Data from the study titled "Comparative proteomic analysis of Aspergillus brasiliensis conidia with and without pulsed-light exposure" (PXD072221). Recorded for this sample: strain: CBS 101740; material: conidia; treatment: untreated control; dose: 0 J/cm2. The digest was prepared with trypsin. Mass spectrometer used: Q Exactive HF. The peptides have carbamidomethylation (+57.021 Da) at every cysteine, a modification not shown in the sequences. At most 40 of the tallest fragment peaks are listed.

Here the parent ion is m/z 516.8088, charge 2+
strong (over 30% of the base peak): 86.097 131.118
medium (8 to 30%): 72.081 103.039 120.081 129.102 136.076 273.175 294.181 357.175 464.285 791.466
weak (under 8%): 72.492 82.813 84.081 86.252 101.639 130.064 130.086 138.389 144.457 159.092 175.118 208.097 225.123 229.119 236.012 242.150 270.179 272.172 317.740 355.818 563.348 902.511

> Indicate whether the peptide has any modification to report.
No, none to report.

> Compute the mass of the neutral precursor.
It is 1031.603 Da, since (m/z − 1.00728) × 2 gives that value.

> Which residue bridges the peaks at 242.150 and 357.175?
Gap of 115.025 observed, consistent with residue mass 115.027 for aspartate (D).

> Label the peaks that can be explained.
86.097: Imm-L/I, 294.181: y2, 791.466: y7, 464.285: y4, 72.081: Imm-V, 357.175: b3, 120.081: Imm-F, 129.102: y1-18, 242.150: b2, 225.123: b2-17, 563.348: y5, 270.179: LVG internal, 229.119: DL internal, 130.086: y1-17, 84.081: Imm-K-17

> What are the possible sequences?
LQDLVGLFK, 0.99

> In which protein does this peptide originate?
Uncharacterized protein (ASPBRDRAFT_36688, A0A1L9V0N4), residues 156 to 164.